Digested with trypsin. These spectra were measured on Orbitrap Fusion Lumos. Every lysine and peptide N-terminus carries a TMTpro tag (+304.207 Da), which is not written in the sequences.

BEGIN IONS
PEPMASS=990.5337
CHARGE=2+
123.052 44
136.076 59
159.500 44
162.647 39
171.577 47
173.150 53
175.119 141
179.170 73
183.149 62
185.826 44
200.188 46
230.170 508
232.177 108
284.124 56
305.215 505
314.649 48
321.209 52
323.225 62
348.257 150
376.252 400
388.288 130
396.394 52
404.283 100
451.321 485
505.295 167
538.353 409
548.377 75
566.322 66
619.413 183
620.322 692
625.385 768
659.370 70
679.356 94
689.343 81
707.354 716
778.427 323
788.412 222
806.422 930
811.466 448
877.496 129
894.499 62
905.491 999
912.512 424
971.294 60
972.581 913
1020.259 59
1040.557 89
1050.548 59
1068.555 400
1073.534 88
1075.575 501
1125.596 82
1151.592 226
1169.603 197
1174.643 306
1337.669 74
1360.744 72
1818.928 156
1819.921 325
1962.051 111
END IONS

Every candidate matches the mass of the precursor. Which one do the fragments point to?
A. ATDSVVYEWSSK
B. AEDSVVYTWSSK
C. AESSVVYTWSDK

The answer is B. For the b and y ions, the match counts are 10 for A, 16 for B and 7 for C.

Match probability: 99%
Annotated peaks: 136.08 (Imm-Y) | 305.22 (whole tag) | 348.26 (a1) | 376.25 (b1) | 451.32 (y1) | 505.30 (b2) | 538.35 (y2) | 620.32 (b3) | 625.39 (y3) | 679.36 (a4) | 689.34 (b4-H2O) | 707.35 (b4) | 778.43 (a5) | 788.41 (b5-H2O) | 806.42 (b5) | 811.47 (y4) | 877.50 (a6) | 894.50 (y5-H2O) | 905.49 (b6) | 912.51 (y5) | 1040.56 (a7) | 1050.55 (b7-H2O) | 1068.56 (b7) | 1075.58 (y6) | 1151.59 (b8-H2O) | 1169.60 (b8) | 1174.64 (y7) | 1337.67 (b9-H2O) | 1360.74 (y9)